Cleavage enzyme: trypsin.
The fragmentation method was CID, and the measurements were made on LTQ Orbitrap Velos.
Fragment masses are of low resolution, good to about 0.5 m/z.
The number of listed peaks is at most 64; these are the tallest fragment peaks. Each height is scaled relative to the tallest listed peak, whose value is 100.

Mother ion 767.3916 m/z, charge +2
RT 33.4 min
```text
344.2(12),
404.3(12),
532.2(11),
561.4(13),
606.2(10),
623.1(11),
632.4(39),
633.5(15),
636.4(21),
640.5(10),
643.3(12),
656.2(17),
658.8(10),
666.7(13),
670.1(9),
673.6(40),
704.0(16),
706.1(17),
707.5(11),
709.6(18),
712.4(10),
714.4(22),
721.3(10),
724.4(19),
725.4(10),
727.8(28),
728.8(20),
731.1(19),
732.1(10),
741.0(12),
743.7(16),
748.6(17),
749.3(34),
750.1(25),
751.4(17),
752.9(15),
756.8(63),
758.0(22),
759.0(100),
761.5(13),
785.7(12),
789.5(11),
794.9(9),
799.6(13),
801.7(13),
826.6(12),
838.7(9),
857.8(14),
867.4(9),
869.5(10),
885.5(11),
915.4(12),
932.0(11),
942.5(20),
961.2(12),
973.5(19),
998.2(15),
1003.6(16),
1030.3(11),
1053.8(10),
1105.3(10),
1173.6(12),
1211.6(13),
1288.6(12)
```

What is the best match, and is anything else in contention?
1. STTNQQEIASLDVK: 99%

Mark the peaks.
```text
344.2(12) y3-NH3,
404.3(12) b4,
532.2(11) b5,
561.4(13) y5,
606.2(10) unassigned,
623.1(11) unassigned,
632.4(39) y6,
633.5(15) y6 iso1,
636.4(21) unassigned,
640.5(10) unassigned,
643.3(12) b6-NH3,
656.2(17) unassigned,
658.8(10) unassigned,
666.7(13) unassigned,
670.1(9) unassigned,
673.6(40) y12++,
704.0(16) unassigned,
706.1(17) unassigned,
707.5(11) unassigned,
709.6(18) unassigned,
712.4(10) unassigned,
714.4(22) unassigned,
721.3(10) unassigned,
724.4(19) unassigned,
725.4(10) unassigned,
727.8(28) unassigned,
728.8(20) unassigned,
731.1(19) unassigned,
732.1(10) unassigned,
741.0(12) unassigned,
743.7(16) unassigned,
748.6(17) unassigned,
749.3(34) unassigned,
750.1(25) unassigned,
751.4(17) unassigned,
752.9(15) unassigned,
756.8(63) unassigned,
758.0(22) unassigned,
759.0(100) unassigned,
761.5(13) unassigned,
785.7(12) unassigned,
789.5(11) b7,
794.9(9) unassigned,
799.6(13) unassigned,
801.7(13) unassigned,
826.6(12) unassigned,
838.7(9) unassigned,
857.8(14) unassigned,
867.4(9) unassigned,
869.5(10) unassigned,
885.5(11) b8-NH3,
915.4(12) unassigned,
932.0(11) unassigned,
942.5(20) unassigned,
961.2(12) unassigned,
973.5(19) b9,
998.2(15) unassigned,
1003.6(16) unassigned,
1030.3(11) unassigned,
1053.8(10) unassigned,
1105.3(10) unassigned,
1173.6(12) b11,
1211.6(13) unassigned,
1288.6(12) b12
```

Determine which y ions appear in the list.
y5, y6 and y12.

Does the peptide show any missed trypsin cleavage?
Zero.